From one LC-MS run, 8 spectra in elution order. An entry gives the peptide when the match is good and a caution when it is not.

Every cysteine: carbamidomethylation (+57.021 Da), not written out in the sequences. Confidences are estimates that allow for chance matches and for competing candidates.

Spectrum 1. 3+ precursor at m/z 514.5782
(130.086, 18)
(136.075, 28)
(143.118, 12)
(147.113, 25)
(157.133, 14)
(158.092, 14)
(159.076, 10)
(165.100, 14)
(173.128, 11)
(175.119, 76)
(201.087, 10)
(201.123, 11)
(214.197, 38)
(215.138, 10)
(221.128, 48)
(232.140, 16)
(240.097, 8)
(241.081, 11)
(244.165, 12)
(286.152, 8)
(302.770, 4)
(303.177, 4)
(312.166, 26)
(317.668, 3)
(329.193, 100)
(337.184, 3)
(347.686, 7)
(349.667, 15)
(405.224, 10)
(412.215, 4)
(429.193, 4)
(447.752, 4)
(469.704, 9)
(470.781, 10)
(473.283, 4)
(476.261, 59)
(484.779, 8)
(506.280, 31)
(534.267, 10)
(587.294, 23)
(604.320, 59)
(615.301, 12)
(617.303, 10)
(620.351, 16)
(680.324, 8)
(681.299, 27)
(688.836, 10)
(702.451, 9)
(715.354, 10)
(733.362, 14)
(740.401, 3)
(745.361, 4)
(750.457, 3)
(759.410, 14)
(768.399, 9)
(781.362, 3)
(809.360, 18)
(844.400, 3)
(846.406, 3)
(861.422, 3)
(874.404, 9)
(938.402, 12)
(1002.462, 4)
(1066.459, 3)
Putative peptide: none found

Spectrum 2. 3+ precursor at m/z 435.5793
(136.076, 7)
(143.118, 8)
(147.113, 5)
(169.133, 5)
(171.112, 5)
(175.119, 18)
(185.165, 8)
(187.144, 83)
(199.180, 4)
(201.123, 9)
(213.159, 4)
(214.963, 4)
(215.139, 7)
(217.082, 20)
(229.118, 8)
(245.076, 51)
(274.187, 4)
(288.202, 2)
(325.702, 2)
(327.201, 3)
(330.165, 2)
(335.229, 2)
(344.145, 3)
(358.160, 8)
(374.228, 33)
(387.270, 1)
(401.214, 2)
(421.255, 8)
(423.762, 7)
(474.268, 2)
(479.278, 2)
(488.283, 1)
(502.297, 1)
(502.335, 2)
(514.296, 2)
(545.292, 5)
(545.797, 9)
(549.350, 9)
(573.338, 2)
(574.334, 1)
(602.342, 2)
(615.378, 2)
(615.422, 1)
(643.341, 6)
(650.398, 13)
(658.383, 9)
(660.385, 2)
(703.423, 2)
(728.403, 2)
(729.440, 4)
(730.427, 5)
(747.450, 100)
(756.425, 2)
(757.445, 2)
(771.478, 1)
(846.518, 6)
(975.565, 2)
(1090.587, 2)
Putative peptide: TLN[Deamidated]EVPTKFVR (confidence 99%)
Modified residues: deamidation on N3 | Chemical formula: C59H97N15O18 | Order not shown by the fragments: none
Ion assignments: 175.119 y1+, 187.144 a2+, 201.123 LN[Deamidated]-CO internal, 215.139 b2+, 217.082 N[Deamidated]E-CO internal, 229.118 LN[Deamidated] internal, 245.076 N[Deamidated]E internal, 274.187 y2+, 325.702 y5++, 327.201 PTK internal, 330.165 b3+, 344.145 N[Deamidated]EV internal, 358.160 LN[Deamidated]E internal, 374.228 y6++, 421.255 y3+, 423.762 y7++, 474.268 PTKF internal, 479.278 y8-H2O++, 488.283 y8++, 545.797 y9++, 549.350 y4+, 573.338 PTKFV internal, 602.342 y10++, 650.398 y5+, 729.440 y6-H2O+, 730.427 y6-NH3+, 747.450 y6+, 846.518 y7+, 975.565 y8+, 1090.587 y9+

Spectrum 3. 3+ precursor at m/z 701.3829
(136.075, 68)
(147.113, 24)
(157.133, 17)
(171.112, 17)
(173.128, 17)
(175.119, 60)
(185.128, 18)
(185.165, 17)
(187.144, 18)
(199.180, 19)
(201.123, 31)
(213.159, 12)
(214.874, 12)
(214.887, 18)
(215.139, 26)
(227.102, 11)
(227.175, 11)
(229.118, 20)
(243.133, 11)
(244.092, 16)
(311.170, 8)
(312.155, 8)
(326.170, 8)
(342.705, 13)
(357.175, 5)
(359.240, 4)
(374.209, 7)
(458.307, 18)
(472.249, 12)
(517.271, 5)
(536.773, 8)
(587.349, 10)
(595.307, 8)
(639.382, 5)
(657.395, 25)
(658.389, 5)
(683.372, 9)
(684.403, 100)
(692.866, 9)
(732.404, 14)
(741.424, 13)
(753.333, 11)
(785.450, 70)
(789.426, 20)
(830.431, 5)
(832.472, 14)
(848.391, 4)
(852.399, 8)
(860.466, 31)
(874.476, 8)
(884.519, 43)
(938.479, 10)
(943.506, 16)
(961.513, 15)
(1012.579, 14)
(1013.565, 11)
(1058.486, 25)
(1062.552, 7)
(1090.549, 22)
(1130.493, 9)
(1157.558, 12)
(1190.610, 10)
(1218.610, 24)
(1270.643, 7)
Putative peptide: LREYGLGATQ[Deamidated]QVTPEVLAR (confidence 95%)
Modified residues: deamidation on Q10 | Chemical formula: C92H152N26O30 | Order not shown by the fragments: L1-L6, L17-A18
Ion assignments: 136.075 imm Y, 157.133 LA-CO internal, 171.112 GL internal, 173.128 VT-CO internal, 175.119 y1+, 185.128 LA internal, 185.165 VL-CO internal, 201.123 VT internal, 213.159 VL internal, 227.102 PE internal, 229.118 EV internal, 326.170 PEV internal, 342.705 y6++, 357.175 Q[Deamidated]QV internal, 359.240 y3+, 458.307 y4+, 472.249 b9-H2O++, 536.773 b10-H2O++, 587.349 y5+, 684.403 y6+, 732.404 b6+, 785.450 y7+, 789.426 b7+, 832.472 a8+, 860.466 b8+, 884.519 y8+, 943.506 b9-H2O+, 961.513 b9+, 1012.579 y9+, 1062.552 a10+, 1090.549 b10+, 1190.610 a11+, 1218.610 b11+

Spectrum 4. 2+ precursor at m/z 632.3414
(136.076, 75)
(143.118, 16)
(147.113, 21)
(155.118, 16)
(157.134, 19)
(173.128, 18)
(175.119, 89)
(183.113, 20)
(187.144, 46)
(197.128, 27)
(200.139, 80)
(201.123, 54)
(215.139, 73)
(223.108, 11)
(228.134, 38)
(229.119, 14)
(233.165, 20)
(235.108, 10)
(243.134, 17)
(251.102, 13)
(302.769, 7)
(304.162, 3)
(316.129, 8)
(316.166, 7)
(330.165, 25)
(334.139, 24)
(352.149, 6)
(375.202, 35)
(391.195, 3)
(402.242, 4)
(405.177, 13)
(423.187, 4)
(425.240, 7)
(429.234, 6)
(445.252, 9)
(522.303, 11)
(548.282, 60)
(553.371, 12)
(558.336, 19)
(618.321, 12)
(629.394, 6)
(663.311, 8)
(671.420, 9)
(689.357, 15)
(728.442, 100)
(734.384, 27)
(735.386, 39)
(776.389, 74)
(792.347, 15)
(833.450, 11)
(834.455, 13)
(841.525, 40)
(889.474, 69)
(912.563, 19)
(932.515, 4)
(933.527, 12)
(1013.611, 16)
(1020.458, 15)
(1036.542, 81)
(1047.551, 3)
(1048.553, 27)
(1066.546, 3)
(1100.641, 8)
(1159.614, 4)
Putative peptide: TLDVVPDYIAR via the M+2 peak (confidence 90%)
Modified residues: none | Chemical formula: C57H92N14O18 | Order not shown by the fragments: T1-L2, P6-D7, Y8-A10
Ion assignments: 136.076 imm Y, 175.119 y1+, 187.144 a2+, 197.128 b2-H2O+, 215.139 b2+, 330.165 b3+, 429.234 b4+, 522.303 y4+, 734.384 y6+, 735.386 y6+ isotope, 833.450 y7+, 834.455 y7+ isotope, 932.515 y8+, 1047.551 y9+, 1048.553 y9+ isotope

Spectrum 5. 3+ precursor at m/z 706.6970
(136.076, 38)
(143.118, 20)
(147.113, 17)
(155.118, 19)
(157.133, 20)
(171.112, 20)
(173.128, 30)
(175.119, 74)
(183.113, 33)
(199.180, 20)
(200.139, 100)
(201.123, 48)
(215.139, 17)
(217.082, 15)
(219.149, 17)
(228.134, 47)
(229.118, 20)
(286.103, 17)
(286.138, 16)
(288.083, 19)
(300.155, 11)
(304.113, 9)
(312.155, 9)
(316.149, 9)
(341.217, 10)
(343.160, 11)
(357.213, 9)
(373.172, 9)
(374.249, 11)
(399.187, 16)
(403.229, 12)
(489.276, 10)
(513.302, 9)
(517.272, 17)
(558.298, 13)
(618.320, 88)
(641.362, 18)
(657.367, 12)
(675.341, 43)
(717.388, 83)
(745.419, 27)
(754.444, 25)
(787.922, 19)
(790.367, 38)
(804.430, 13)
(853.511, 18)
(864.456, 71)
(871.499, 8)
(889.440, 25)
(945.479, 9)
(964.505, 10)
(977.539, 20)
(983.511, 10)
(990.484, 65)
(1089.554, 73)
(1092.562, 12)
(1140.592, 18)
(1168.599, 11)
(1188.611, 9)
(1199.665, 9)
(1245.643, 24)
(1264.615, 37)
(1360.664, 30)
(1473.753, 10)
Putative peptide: NLDTSLLDGVVTVDGEDAKR via the M+1 peak (confidence 99%)
Modified residues: none | Chemical formula: C88H149N25O35 | Order not shown by the fragments: N1-L2, T4-L6, A18-K19
Ion assignments: 173.128 SL-CO internal, 175.119 y1+, 183.113 SL-H2O internal, 200.139 a2+, 201.123 SL internal, 217.082 DT internal, 228.134 b2+, 229.118 LD internal, 286.103 DTS-H2O internal, 286.138 LDG internal, 304.113 DTS internal, 316.149 TVD internal, 343.160 b3+, 357.213 GVVT internal, 373.172 TVDG internal, 374.249 y3+, 489.276 y4+, 618.320 y5+, 675.341 y6+, 790.367 y7+, 889.440 y8+, 945.479 y18++, 990.484 y9+, 1089.554 y10+, 1188.611 y11+, 1245.643 y12+, 1360.664 y13+, 1473.753 y14+

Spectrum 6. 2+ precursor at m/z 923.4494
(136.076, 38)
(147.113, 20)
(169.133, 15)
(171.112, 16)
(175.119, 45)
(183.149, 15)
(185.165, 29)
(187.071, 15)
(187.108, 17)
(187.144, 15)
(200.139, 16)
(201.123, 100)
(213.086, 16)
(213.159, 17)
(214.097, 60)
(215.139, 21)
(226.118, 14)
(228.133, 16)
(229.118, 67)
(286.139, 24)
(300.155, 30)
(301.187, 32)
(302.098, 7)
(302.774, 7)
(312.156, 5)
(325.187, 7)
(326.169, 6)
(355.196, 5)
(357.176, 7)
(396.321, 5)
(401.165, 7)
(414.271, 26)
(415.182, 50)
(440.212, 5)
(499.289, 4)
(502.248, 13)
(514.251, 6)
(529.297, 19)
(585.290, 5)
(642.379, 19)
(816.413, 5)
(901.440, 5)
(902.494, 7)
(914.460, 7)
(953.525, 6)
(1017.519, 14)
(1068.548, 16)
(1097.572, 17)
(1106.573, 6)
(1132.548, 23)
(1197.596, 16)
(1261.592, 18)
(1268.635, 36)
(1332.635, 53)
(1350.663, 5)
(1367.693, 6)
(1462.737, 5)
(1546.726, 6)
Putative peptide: DIADVAEDEMILDIGPK via the M+2 peak (confidence 90%)
Modified residues: none | Chemical formula: C79H130N18O30S | Order not shown by the fragments: D1-I2, E7-I11, G15-P16
Ion assignments: 147.113 y1+, 201.123 a2+, 229.118 b2+, 286.139 ADV internal, 300.155 b3+, 301.187 y3+, 357.176 ADVA internal, 414.271 y4+, 415.182 b4+, 514.251 b5+, 529.297 y5+, 585.290 b6+, 642.379 y6+

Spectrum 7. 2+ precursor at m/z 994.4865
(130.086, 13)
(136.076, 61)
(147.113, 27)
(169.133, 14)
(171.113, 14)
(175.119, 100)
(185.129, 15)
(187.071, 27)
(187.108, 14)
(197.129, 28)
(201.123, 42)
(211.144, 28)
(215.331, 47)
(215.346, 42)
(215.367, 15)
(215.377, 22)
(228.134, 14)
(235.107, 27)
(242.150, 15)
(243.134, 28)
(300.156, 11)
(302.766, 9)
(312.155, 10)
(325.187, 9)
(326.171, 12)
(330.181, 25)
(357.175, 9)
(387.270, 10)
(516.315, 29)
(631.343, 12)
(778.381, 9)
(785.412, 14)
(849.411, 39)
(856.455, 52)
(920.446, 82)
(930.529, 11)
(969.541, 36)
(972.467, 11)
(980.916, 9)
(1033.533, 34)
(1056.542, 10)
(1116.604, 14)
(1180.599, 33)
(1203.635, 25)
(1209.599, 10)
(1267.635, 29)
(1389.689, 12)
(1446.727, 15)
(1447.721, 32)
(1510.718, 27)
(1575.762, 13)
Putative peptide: FSLEGGESFIAAM[Oxidation]DELVR via the M+1 peak (confidence 99%)
Modified residues: oxidation on M13 | Chemical formula: C87H135N21O30S | Order not shown by the fragments: F1-S2, L3-E4, G5-E7, L16-V17
Ion assignments: 175.119 y1+, 235.107 b2+, 300.156 LEG internal, 330.181 b3-H2O+, 357.175 LEGG internal, 387.270 y3+, 516.315 y4+, 631.343 y5+, 778.381 y6+, 785.412 y7-CH4SO+, 849.411 y7+, 856.455 y8-CH4SO+, 920.446 y8+, 969.541 y9-CH4SO+, 1033.533 y9+, 1116.604 y10-CH4SO+, 1180.599 y10+, 1203.635 y11-CH4SO+, 1267.635 y11+, 1446.727 y14-CH4SO+, 1447.721 y14-CH4SO+ isotope, 1510.718 y14+, 1575.762 y15-CH4SO+

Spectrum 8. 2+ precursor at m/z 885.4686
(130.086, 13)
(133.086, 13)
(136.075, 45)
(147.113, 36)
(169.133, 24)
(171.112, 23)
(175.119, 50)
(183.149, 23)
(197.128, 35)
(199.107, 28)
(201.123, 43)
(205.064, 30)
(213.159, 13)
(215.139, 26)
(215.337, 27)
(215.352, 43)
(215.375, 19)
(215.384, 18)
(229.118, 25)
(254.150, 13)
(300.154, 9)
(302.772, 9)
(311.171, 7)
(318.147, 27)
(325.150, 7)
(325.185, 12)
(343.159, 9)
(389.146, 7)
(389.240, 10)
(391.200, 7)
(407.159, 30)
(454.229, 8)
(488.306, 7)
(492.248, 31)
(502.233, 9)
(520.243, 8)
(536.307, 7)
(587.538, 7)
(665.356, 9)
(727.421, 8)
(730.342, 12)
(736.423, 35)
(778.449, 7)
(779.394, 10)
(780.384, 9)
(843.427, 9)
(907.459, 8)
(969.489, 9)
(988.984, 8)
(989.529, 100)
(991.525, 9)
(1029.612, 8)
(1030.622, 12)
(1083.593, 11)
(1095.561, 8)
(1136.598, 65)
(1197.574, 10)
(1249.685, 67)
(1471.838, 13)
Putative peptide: TTM[Oxidation]GILFPINEEFLK via the M+1 peak (confidence 99%)
Modified residues: oxidation on M3 | Chemical formula: C82H129N17O24S | Order not shown by the fragments: T1-G4, P8-I9, E12-L14
Ion assignments: 130.086 y1-NH3+, 147.113 y1+, 318.147 M[Oxidation]GI internal, 325.185 PIN internal, 343.159 b4-CH4SO+, 389.146 b4-H2O+, 407.159 b4+, 454.229 PINE internal, 492.248 a5+, 502.233 b5-H2O+, 520.243 b5+, 536.307 y4+, 665.356 y5+, 730.342 PINEEF internal, 779.394 y6+, 989.529 y8+, 1136.598 y9+, 1249.685 y10+

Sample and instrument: Digestion of the proteins employed trypsin. Recorded on Q Exactive.